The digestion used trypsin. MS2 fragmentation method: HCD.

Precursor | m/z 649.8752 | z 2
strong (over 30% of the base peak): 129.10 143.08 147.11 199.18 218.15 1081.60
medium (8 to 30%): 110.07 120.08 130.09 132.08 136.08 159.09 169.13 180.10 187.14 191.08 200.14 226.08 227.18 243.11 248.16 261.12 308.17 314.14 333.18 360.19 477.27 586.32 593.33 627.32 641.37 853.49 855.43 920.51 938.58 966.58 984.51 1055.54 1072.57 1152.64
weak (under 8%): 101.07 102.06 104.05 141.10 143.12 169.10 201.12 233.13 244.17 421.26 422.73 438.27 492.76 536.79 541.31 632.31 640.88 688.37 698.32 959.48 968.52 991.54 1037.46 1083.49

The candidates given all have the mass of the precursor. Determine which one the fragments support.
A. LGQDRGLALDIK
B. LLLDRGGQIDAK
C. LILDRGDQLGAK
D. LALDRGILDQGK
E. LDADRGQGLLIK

The answer is B. Totals of matched b and y ions: 4 for A, 15 for B, 12 for C, 3 for D and 3 for E.

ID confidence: confident, 99%
Fragment ions:
101.07: imm(Q)
129.10: y1-H2O
130.09: y1-NH3
147.11: y1
199.18: a2
200.14: y2-H2O
201.12: y2-NH3
218.15: y2
227.18: b2
243.11: int GGQ
333.18: y3
422.73: y8^2
536.79: y10^2
541.31: b10^2
593.33: y11^2
688.37: y7
853.49: b8
938.58: a9
959.48: y9
966.58: b9
1055.54: y10-NH3
1072.57: y10
1081.60: b10
1152.64: b11